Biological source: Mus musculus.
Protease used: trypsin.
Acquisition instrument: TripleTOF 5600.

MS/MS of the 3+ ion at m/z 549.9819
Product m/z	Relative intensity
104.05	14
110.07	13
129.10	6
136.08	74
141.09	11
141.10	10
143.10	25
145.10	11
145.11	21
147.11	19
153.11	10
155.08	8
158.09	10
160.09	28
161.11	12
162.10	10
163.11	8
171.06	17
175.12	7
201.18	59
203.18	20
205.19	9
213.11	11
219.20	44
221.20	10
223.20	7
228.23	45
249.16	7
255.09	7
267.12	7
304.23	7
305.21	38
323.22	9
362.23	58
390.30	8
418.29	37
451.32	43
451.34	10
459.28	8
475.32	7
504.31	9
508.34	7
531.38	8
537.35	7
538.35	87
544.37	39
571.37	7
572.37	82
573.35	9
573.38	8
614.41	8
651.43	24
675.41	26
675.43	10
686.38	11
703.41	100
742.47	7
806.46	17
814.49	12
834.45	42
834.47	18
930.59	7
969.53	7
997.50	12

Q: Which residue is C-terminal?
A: Lysine, symbol K.

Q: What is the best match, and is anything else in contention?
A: (itraq8)-GPLMMYISK(itraq8), very strong

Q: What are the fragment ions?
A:
104.05: Imm-M
136.08: Imm-Y
305.21: cleaved tag
362.23: b1
451.32: y1
459.28: b2
538.35: y2
544.37: a3
572.37: b3
651.43: y3
675.41: a4
703.41: b4
806.46: a5
814.49: y4
834.45: b5
997.50: b6

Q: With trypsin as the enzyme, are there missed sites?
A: There are none.